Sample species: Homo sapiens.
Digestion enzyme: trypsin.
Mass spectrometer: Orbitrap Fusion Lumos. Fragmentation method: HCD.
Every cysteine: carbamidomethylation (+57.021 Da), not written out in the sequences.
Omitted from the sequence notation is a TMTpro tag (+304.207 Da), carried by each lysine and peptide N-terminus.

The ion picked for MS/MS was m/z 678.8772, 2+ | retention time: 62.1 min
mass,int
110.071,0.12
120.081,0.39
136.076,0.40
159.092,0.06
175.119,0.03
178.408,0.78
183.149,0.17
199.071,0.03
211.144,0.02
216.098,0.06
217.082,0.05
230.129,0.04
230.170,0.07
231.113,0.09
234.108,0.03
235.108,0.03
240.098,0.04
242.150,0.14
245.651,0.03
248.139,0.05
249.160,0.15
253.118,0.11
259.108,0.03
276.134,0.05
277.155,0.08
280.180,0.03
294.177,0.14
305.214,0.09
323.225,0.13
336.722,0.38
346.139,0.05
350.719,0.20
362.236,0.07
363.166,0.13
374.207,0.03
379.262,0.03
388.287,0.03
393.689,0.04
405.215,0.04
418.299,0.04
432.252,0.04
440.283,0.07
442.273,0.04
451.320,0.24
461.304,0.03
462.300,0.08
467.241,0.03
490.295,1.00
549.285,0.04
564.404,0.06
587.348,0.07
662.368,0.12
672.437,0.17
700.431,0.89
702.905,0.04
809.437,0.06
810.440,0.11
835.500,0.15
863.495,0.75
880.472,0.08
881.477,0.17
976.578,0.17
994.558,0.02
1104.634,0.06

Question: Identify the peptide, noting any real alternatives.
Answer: GQPIYIQFS
Certainty: almost certain

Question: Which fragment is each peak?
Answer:
mz,ion
490.295,b2
700.431,b4
863.495,b5
136.076,imm. Y
120.081,imm. F
976.578,b6
183.149,int(PI-CO)
672.437,a4
835.500,a5
249.160,int(IY-CO)
242.150,int(IQ)
363.166,y3-H2O
253.118,y2
305.214,cleaved tag
277.155,int(IY)
462.300,a2
587.348,b3
362.236,b1
1104.634,b7
248.139,int(QF-CO)
276.134,int(QF)
405.215,int(YIQ)
374.207,int(PIY)
235.108,y2-H2O
211.144,int(PI)